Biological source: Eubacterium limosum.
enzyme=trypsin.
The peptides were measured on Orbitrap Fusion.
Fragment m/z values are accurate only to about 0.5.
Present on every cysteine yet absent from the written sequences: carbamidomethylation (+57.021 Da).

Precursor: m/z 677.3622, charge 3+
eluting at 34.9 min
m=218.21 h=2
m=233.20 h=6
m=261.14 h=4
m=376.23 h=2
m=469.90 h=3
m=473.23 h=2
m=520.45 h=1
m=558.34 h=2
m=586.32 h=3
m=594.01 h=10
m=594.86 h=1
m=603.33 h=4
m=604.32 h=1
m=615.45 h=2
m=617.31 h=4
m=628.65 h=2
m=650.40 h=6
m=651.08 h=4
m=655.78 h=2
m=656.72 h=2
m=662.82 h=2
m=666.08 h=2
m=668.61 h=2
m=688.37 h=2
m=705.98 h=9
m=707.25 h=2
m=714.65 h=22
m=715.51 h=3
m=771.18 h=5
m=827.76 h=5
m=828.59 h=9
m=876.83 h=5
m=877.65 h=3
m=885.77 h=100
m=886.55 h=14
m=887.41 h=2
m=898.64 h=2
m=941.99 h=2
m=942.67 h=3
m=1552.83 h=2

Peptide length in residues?
18 residues in total.

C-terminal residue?
Lysine, written K.

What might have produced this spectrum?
{"FIDNIQIFTHLANVADAK": "99%"}

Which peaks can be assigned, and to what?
{"617.31": "y6", "688.37": "y7", "469.90": "y9++", "594.01": "y11++", "650.40": "y12++", "714.65": "y13++", "771.18": "y14++", "827.76": "y15++", "885.77": "y16++", "261.14": "b2", "376.23": "b3", "603.33": "b5", "586.32": "b5-NH3", "233.20": "a2", "604.32": "b5 isotope"}

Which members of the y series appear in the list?
y6, y7, y9, y11, y12, y13, y14, y15 and y16.

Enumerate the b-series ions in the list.
b2, b3 and b5.